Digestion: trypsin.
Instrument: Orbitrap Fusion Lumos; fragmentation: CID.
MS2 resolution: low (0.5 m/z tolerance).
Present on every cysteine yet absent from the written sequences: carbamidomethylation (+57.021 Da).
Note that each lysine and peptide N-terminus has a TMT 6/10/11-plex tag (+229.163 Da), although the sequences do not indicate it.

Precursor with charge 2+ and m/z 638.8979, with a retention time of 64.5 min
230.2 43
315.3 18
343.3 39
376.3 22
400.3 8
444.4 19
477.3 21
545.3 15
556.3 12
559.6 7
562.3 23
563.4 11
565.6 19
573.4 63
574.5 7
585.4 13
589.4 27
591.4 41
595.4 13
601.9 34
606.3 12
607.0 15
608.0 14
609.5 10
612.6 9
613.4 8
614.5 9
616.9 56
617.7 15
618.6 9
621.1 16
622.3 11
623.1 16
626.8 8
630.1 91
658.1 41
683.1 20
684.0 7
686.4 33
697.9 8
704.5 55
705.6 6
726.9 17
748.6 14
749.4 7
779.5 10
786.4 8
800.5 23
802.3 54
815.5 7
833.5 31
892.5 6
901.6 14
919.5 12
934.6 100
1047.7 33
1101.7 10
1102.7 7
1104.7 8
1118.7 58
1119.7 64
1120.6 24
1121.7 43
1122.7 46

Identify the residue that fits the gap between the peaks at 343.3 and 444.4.
The two peaks differ by 101.1; this matches threonine (T), residue mass 101.0.

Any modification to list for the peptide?
Modifications to report: none.

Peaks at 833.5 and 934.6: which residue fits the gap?
The spacing of 101.1 matches threonine (T), whose residue mass is 101.0.

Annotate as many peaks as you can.
y1 +K at 376.3, y2 +T at 477.3, y3 +N at 591.4, y4 +L at 704.5, y5 +E at 833.5, y6 +T at 934.6, b1 +L at 343.3, b2 +T at 444.4, b3 +E at 573.4, b4 +L at 686.4, b5 +N at 800.5, b6 +T at 901.6, y5-H2O at 815.5, b3-NH3 at 556.3, a1 at 315.3, a3 at 545.3, p-H2O 2+ at 630.1, y4 iso1 at 705.6

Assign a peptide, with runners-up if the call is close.
LTELNTK - 0.99

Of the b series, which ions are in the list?
b1, b2, b3, b4, b5 and b6.